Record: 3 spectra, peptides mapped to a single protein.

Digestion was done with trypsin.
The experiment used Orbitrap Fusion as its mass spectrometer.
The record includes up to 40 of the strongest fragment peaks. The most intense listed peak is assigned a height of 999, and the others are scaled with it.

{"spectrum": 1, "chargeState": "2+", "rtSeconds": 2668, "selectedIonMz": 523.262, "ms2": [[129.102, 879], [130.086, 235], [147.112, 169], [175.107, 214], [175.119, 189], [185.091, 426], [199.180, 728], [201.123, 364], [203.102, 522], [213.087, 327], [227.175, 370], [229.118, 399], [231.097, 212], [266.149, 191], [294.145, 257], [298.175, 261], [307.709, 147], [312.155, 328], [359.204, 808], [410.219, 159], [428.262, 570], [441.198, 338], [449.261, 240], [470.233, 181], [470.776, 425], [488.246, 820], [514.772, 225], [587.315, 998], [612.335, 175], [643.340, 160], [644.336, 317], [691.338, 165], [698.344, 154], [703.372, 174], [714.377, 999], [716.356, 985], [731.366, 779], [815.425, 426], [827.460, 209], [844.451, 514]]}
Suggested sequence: ETVEVEPSR [confident]
Fragment matches: y1 (175.119), y3 (359.204), y4 (488.246), y5 (587.315), y6 (716.356), y7 (815.425), b2 (231.097), y4-H2O (470.233), y6-H2O (698.344), b2-H2O (213.087), b3-H2O (312.155), b4-H2O (441.198), a2 (203.102)

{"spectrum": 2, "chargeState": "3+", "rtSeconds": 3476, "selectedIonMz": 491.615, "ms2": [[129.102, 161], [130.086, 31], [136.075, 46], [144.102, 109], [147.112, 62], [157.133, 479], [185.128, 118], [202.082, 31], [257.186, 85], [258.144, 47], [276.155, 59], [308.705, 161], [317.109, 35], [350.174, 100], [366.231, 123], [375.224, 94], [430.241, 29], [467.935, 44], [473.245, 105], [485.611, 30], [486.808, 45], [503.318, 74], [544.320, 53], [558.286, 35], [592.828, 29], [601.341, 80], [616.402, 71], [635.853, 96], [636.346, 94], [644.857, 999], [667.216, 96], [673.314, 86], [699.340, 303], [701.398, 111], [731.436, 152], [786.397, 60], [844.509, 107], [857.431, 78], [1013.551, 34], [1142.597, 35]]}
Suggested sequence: ALSNDKLDIKVEK [confident]
Fragment matches: y1 (147.112), y2 (276.155), y3 (375.224), y4 (503.318), y5 (616.402), y5^2 (308.705), y7 (844.509), y8^2 (486.808), y9^2 (544.320), y10^2 (601.341), y11^2 (644.857), y11^3 (430.241), y12^2 (701.398), y12^3 (467.935), b2 (185.128), b8 (857.431), y1-H2O (129.102), y1-NH3 (130.086), y2-H2O (258.144), y10-NH3^2 (592.828), y11-H2O^2 (635.853), y11-NH3^2 (636.346), a2 (157.133), parent-H2O^3 (485.611), int(SN) (202.082), int(SND) (317.109)

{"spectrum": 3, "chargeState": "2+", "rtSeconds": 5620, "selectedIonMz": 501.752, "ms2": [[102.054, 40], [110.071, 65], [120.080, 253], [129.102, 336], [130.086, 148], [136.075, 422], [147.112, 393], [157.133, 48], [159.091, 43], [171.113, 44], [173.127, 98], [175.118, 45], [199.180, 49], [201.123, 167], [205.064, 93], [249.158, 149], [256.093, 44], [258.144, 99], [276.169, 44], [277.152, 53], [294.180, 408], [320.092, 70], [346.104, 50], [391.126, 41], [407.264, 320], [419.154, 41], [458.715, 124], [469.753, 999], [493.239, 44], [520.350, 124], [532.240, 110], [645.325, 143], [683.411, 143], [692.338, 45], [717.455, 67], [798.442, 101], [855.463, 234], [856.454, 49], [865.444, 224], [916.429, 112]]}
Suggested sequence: M[Oxidation]GDYILFK [confident]
Fragment matches: y1 (147.112), y2 (294.180), y3 (407.264), y4 (520.350), y5 (683.411), y6 (798.442), y7 (855.463), b2 (205.064), b3 (320.092), y1-H2O (129.102), y1-NH3 (130.086), y2-H2O (276.169), y2-NH3 (277.152), b3-CH4SO (256.093), b4-CH4SO (419.154), b5-CH4SO (532.240), b6-CH4SO (645.325), parent-CH4SO^2 (469.753), parent-NH3^2 (493.239), imm F (120.080), imm Y (136.075)

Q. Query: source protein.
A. ATPase/histidine kinase/DNA gyrase B/HSP90 domain protein (CLOSTASPAR_02336, C0CZA9, [Clostridium] asparagiforme).

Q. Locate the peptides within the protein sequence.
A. ETVEVEPSR (250-258), MGDYILFK (436-443), ALSNDKLDIKVEK (550-562).

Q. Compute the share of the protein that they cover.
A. Of the 669 residues in the protein, the peptides cover 30, or 4%.